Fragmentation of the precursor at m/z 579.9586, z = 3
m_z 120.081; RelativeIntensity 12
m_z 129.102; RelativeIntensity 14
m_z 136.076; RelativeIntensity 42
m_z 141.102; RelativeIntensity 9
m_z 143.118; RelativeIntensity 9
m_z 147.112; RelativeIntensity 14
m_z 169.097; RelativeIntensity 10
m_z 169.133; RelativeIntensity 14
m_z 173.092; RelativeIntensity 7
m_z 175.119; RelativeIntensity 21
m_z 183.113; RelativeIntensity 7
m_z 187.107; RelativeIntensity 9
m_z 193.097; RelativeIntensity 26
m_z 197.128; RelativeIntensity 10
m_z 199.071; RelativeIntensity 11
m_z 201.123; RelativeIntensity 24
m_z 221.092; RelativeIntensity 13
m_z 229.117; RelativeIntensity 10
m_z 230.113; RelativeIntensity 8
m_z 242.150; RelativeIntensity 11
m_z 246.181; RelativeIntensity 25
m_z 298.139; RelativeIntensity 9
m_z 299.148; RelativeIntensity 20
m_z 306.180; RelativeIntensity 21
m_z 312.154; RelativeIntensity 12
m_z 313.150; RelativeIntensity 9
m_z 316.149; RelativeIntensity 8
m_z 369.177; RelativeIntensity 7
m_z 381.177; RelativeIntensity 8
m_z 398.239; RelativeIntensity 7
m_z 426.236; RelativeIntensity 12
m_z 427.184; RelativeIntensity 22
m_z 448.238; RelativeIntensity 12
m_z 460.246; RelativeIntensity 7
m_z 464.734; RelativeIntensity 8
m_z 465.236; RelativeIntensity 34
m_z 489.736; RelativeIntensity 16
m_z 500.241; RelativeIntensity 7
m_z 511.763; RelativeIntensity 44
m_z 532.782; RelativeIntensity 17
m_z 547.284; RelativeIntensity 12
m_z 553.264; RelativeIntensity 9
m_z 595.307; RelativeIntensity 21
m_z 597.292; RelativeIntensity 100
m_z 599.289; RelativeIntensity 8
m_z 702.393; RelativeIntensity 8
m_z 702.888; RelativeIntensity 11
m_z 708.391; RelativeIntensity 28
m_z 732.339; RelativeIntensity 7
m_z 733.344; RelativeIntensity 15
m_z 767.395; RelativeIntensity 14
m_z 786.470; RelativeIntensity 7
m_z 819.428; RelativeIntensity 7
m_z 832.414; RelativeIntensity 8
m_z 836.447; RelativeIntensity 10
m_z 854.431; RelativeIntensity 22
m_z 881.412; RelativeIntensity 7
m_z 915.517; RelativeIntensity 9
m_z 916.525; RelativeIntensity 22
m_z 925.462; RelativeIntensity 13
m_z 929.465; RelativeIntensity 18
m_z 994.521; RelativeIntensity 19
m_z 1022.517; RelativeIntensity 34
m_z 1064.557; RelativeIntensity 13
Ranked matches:
1. ESIDVTAPASGIPMGHR 0.99
Modified residues: none | Formula: C73H120N22O25S | Calculated monoisotopic mass: 1736.8516 Da | Error: +1.4 ppm | Intensity explained: 37% | Backbone bonds with an ion: 8 of 16 | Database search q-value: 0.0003 | Order taken from the database: E1-T6, G11-I12, M14-H16
Peak annotations:
175.119  y1
500.241  y4
597.292  y5
299.148  y5++
767.395  y7
854.431  y8
925.462  y9
1022.517  y10
511.763  y10++
547.284  y11++
199.071  b2-H2O
312.154  b3-H2O
427.184  b4-H2O
298.139  int(SID-H2O)
313.150  int(PASG)
316.149  int(SID)
426.236  int(PASGI)

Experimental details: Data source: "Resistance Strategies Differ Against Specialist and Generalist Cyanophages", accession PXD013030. The study examines how naturally resistant marine Synechococcus cyanobacteria resist infection by specialist and generalist cyanophages, and whether resistance acts outside the cell (blocking entry) or inside it (arrest during infection). Proteomics was run on cyanobacterial cultures infected with cyanophages, plus an uninfected culture. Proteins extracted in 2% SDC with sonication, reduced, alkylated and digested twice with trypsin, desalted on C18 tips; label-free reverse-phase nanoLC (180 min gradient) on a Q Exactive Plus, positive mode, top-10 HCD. Sample conditions: organism: Synechococcus; treatment: cyanophage infection. The proteins underwent trypsin digestion. Fragmentation = HCD.